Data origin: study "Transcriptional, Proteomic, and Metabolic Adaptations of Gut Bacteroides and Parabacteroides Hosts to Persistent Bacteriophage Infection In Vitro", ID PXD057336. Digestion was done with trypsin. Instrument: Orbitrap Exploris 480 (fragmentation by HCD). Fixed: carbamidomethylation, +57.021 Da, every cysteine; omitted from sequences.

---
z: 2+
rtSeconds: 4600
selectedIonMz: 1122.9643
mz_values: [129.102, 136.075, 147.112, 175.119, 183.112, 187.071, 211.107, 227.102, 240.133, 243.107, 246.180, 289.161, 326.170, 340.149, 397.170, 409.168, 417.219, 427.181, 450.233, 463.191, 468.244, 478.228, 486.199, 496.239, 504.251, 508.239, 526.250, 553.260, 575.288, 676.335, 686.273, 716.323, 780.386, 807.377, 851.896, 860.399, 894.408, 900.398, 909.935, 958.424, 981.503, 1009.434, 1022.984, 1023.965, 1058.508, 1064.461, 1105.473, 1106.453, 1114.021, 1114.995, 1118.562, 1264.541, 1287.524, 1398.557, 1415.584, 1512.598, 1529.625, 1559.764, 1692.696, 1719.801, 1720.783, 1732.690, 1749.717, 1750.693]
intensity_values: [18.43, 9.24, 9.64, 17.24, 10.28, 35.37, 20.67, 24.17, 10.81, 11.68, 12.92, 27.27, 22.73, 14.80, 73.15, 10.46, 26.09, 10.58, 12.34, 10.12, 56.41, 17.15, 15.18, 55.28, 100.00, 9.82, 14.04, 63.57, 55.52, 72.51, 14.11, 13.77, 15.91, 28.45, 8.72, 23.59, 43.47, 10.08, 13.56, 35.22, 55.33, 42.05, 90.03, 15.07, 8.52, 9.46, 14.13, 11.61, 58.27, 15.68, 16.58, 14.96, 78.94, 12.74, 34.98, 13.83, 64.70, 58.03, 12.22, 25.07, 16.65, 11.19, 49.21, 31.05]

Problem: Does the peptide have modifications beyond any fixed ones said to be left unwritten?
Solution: The answer is yes: cyclisation to pyroglutamate on the N-terminus.

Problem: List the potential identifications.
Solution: [Gln->pyro-Glu]-QVEGVGYNQYDDSMTASQNR (0.90)

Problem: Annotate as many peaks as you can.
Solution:
136.075: imm. Y
175.119: y(1)
183.112: a(2)
187.071: int. EG
211.107: b(2)
243.107: int. NQ
289.161: y(2)
340.149: b(3)
397.170: b(4)
417.219: y(3)
463.191: int. GYNQ
468.244: a(5)
478.228: b(5)-H2O
496.239: b(5)
504.251: y(4)
553.260: b(6)
575.288: y(5)
676.335: y(6)
716.323: b(7)
807.377: y(7)
894.408: y(8)
958.424: b(9)
1009.434: y(9)
1106.453: y(10)-H2O
1287.524: y(11)
1398.557: y(12)-NH3
1415.584: y(12)
1512.598: y(13)-NH3
1529.625: y(13)
1692.696: y(14)
1732.690: y(15)-NH3
1749.717: y(15)
Further peaks fit a co-eluting peptide: EAPEVCPACLHPQAYFEVK (2+), giving y(1) 147.112, y(2) 246.180, b(4) 427.181, b(5) 526.250, y(8) 981.503, y(9) 1118.562, b(11) 1264.541, y(13) 1559.764, y(14) 1719.801